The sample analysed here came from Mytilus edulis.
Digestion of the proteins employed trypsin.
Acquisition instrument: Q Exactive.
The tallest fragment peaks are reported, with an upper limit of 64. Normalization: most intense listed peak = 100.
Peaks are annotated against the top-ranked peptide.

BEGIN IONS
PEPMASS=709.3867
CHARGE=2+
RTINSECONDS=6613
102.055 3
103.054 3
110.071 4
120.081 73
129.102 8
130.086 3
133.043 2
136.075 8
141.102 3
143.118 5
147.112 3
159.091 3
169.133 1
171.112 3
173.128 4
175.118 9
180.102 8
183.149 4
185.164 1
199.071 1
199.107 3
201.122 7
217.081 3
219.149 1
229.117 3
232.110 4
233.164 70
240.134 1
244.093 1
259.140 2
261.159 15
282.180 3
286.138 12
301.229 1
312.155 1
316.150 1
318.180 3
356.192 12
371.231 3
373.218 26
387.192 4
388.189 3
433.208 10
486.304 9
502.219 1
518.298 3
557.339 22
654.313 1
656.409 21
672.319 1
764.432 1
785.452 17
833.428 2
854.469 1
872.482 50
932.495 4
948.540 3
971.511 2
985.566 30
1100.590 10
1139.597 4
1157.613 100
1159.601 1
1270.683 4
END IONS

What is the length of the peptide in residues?
13 residues.

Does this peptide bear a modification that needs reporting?
No.

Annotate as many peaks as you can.
175.118 y1, 373.218 y3, 486.304 y4, 557.339 y5, 656.409 y6, 785.452 y7, 872.482 y8, 985.566 y9, 1100.590 y10, 1157.613 y11, 261.159 b2, 318.180 b3, 433.208 b4, 259.140 y2-17, 356.192 y3-17, 854.469 y8-18, 1139.597 y11-18, 233.164 a2, 143.118 int. IG-28, 171.112 int. IG, 173.128 int. LS-28, 199.071 int. SE-18, 199.107 int. PT, 201.122 int. LS, 217.081 int. SE, 229.117 int. DL, 282.180 int. ALP, 286.138 int. IGD, 316.150 int. DLS, 102.055 E immonium, 120.081 F immonium

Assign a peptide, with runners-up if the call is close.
{"FIGDLSEVALPTR": "high"}

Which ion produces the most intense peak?
Identity of m/z 1157.613: y11 - the last 11 residues (GDLSEVALPTR), charge 1+.

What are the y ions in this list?
y1, y3, y4, y5, y6, y7, y8, y9, y10 and y11.

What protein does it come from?
Anion exchange protein (MEDL_18533, A0A8S3R493), residues 246 to 258.